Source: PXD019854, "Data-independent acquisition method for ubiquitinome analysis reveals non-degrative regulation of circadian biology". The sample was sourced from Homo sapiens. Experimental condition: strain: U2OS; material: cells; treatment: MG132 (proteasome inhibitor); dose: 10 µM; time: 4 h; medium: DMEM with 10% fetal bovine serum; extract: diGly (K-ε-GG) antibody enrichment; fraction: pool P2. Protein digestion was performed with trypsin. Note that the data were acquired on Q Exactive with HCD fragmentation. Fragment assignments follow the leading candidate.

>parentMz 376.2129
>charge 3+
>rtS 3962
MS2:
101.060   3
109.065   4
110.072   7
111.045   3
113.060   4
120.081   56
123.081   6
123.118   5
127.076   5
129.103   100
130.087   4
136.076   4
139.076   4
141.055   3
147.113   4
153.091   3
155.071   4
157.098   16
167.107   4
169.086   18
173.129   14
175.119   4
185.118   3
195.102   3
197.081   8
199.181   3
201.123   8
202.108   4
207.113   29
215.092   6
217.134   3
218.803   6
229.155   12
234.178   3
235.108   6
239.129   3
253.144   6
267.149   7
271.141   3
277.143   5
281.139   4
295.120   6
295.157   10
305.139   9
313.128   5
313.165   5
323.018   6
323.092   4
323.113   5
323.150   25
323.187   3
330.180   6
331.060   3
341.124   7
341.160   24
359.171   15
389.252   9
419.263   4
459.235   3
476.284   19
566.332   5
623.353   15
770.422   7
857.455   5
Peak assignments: y1 +K 147.11, y2 +K(gg) 389.25, y3 +S 476.28, y4 +F 623.35, y5 +F 770.42, y6 +S 857.46, b2 +GV 157.10, y1-NH3 130.09, a2 129.10, F immonium 120.08
Peptide call: GVLSFFSK(gg)K (prob. 99%)
PTMs: a diglycine remnant of ubiquitin on K8
Chemical formula: C53H83N13O14
Share of listed intensity explained: 39%
Backbone bonds with an ion: 7 of 8
Protein match: DNA polymerase iota (POLI, Q9UNA4)
Protein positions: 567-575
Taxon: Homo sapiens
Observed mass: 1125.617 Da